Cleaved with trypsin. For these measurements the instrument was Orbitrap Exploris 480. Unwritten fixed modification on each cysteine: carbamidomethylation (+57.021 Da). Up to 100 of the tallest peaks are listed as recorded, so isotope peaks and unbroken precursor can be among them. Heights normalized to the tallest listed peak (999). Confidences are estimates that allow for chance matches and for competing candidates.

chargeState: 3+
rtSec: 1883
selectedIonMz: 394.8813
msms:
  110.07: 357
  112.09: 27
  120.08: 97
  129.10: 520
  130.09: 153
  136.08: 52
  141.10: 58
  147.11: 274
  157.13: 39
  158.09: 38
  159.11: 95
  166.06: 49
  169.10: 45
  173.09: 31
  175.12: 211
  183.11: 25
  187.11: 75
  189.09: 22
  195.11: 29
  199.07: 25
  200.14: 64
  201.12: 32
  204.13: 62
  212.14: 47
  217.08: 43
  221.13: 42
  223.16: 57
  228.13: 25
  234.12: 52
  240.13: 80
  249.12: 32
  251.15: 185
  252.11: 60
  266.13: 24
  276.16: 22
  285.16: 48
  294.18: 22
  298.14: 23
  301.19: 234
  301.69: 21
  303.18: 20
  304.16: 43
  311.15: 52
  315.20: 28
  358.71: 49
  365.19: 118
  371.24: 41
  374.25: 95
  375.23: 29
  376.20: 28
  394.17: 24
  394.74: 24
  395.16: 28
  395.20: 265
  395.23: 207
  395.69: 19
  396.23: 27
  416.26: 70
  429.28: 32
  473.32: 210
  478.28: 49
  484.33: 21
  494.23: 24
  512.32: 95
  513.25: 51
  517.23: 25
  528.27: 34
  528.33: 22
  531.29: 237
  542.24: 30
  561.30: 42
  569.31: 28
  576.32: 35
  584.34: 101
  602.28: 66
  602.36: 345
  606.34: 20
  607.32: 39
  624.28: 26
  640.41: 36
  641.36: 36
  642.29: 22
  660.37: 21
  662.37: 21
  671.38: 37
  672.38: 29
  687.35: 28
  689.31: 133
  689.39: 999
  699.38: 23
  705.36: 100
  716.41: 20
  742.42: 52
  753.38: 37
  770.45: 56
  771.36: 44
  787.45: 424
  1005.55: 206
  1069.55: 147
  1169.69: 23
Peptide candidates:
1. LHNIEM[+15.9949]KPGK	99%
Molecular formula: C51H87N15O15S
Matched intensity: 33%
Backbone bonds with an ion: 9 of 9
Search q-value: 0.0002
Precursor neutral mass: 1181.622 Da
Residues the ladder does not order: none
Peak identities:
- y1-H2O, 129.10
- imm(H), 110.07
- y1, 147.11
- y3, 301.19
- y9-CH4SO, 1005.55
- b2, 251.15
- y1-NH3, 130.09
- y9, 1069.55
- b3, 365.19
- y6, 705.36
- y5-CH4SO, 512.32
- y2-NH3, 187.11
- y2, 204.13
- a2, 223.16
- b4, 478.28
- b5 2+, 304.16
- b5, 607.32
- y6-CH4SO, 641.36
- y5, 576.32
- y4, 429.28
- y6-H2O, 687.35
- internal-HNIE, 494.23